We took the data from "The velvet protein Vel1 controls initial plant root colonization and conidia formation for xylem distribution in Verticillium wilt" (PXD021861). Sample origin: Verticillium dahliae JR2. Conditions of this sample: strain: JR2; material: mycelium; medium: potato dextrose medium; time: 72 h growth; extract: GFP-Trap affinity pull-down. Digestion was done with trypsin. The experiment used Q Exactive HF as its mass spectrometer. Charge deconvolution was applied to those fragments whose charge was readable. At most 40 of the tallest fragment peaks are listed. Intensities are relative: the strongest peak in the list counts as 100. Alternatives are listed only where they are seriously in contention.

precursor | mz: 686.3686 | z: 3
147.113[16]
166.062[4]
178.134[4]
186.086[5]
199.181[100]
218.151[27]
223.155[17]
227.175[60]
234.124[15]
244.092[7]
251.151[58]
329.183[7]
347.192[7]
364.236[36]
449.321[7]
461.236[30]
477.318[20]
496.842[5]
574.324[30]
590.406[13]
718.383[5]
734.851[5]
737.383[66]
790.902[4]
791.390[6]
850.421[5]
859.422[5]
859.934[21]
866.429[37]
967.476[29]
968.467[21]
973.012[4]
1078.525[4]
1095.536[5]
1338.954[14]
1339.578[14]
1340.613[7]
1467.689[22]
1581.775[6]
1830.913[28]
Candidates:
1. IILHLKDEQTEYLNEAK (secure)
Modified residues: none
Theoretical neutral mass: 2056.0841 Da
Error: -0.0 ppm
Explained intensity: 84%
Backbone bonds with an ion: 14 of 16
Precursor neutral mass: 2056.084 Da
Order not fixed by the main ion series: D7-E8
Matched peaks:
147.113[16] y1
166.062[4] unassigned
178.134[4] unassigned
186.086[5] unassigned
199.181[100] a2
218.151[27] y2
223.155[17] int(LH-CO)
227.175[60] b2
234.124[15] unassigned
244.092[7] int(NE)
251.151[58] int(LH)
329.183[7] y3-H2O
347.192[7] y3
364.236[36] int(ILH)
449.321[7] a4
461.236[30] y4
477.318[20] b4
496.842[5] unassigned
574.324[30] y5
590.406[13] b5
718.383[5] unassigned
734.851[5] unassigned
737.383[66] y6
790.902[4] y13++
791.390[6] unassigned
850.421[5] y14-H2O++
859.422[5] y14++
859.934[21] unassigned
866.429[37] y7
967.476[29] y8
968.467[21] unassigned
973.012[4] unassigned
1078.525[4] y9-NH3
1095.536[5] y9
1338.954[14] unassigned
1339.578[14] y11
1340.613[7] unassigned
1467.689[22] y12
1581.775[6] unassigned
1830.913[28] y15